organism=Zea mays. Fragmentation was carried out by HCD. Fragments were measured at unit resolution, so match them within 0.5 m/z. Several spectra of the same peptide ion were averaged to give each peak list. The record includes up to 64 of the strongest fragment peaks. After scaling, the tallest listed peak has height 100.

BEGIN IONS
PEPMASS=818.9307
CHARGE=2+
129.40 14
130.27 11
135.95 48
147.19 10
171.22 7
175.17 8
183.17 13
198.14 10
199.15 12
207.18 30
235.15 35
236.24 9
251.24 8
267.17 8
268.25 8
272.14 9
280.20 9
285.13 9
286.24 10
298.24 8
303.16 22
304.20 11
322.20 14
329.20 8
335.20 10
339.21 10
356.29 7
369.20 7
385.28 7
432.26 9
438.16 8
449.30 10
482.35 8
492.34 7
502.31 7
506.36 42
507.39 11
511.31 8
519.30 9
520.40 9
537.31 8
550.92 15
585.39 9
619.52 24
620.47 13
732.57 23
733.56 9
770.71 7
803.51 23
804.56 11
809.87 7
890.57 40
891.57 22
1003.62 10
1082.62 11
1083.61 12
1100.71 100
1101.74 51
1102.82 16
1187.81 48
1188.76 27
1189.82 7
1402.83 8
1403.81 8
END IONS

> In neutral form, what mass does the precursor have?
It is 1635.847 Da, since (m/z − 1.00728) × 2 gives that value.

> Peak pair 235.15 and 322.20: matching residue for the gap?
For a gap of 87.05, the match is serine (S), with residue mass 87.03.

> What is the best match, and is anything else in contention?
YASQSPISALLGNSTK
ID confidence: almost certain

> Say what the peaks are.
1100.71,y11+
1101.74,y11+ iso1
1187.81,y12+
506.36,y5+
890.57,y9+
235.15,b2+
207.18,a2+
1188.76,b12+
619.52,y6+
732.57,y7+
803.51,y8+
891.57,y9+ iso1
550.92,y11++
322.20,b3+
620.47,y6+ iso1
1083.61,y11-NH3+
507.39,y5+ iso1
1082.62,y11-H2O+
804.56,y8+ iso1
1003.62,y10+
147.19,y1+
449.30,y4+
335.20,y3+
432.26,b4-H2O+ or y4-NH3+
519.30,b5-H2O+
585.39,y12-H2O++
733.56,y7+ iso1
537.31,b5+
1402.83,y14+
1403.81,y14+ iso1
1189.82,b12+ iso1
809.87,precursor-H2O++
502.31,y10++